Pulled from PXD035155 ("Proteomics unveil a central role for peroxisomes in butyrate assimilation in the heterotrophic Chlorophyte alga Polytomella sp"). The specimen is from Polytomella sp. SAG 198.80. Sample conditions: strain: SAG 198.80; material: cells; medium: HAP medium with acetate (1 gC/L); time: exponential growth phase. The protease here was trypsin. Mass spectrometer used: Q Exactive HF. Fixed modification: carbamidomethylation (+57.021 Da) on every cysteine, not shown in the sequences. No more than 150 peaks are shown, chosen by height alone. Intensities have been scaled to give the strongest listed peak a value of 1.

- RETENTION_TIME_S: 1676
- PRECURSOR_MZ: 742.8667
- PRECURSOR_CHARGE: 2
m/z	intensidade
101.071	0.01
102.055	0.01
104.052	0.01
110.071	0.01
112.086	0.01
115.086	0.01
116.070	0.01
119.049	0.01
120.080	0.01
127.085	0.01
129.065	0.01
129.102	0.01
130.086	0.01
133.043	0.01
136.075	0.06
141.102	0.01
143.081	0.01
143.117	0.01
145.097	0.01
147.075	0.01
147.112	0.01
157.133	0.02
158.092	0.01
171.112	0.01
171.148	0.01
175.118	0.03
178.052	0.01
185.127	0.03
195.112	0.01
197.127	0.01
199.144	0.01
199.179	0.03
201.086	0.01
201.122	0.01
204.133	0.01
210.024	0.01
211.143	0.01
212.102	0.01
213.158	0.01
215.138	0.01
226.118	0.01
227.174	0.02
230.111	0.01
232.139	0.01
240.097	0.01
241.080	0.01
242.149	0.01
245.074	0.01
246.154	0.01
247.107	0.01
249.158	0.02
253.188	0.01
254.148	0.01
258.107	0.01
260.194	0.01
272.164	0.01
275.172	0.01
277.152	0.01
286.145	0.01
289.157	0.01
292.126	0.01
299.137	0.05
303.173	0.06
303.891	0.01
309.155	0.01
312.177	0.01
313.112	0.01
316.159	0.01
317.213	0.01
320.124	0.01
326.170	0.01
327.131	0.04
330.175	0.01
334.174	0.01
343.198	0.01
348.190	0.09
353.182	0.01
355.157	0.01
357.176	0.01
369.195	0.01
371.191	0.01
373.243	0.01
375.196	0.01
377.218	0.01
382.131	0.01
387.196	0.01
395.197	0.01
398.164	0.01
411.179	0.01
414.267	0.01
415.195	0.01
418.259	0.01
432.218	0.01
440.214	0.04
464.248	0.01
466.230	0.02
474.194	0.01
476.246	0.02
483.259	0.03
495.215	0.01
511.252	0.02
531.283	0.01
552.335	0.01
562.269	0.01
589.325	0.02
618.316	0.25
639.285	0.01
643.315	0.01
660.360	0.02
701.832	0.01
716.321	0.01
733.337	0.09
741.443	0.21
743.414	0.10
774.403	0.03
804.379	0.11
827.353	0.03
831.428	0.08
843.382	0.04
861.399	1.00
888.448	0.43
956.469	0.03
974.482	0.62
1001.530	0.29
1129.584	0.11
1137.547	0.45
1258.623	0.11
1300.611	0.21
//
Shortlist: {"AIYYLGADSVEGAR": "99%"}
PTMs: none
Theoretical neutral mass: 1483.7307 Da
Precursor error: -8.0 ppm
Matched intensity: 64%
Bond coverage: 12 of 13
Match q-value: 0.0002
From protein: Heat shock protein 90 (PPAR00522_LOCUS21961, A0A7S0YTP6)
Protein positions: 399-412
Residues whose order the peaks leave open: A1-I2
Ion assignments: 101.071 is internal-GA-CO, 102.055 is Imm-E, 112.086 is Imm-R-NH3, 129.065 is internal-GA, 136.075 is Imm-Y, 143.117 is internal-LG-CO, 157.133 is a2, 158.092 is y1-NH3, 171.112 is internal-LG, 175.118 is y1, 185.127 is b2, 240.097 is internal-EGA-H2O, 242.149 is internal-LGA, 246.154 is y2, 249.158 is internal-IY-CO, 258.107 is internal-EGA, 277.152 is internal-IY, 286.145 is y3-NH3, 299.137 is internal-YY-CO, 303.173 is y3, 327.131 is internal-YY, 330.175 is b3-H2O, 334.174 is internal-YLG, 348.190 is b3, 357.176 is internal-LGAD, 415.195 is y4-NH3, 432.218 is y4, 440.214 is internal-IYY, 483.259 is a4, 511.252 is b4, 531.283 is y5, 618.316 is y6, 716.321 is y7-NH3, 733.337 is y7, 804.379 is y8, 861.399 is y9, 956.469 is y10-H2O, 974.482 is y10, 1137.547 is y11, 1300.611 is y12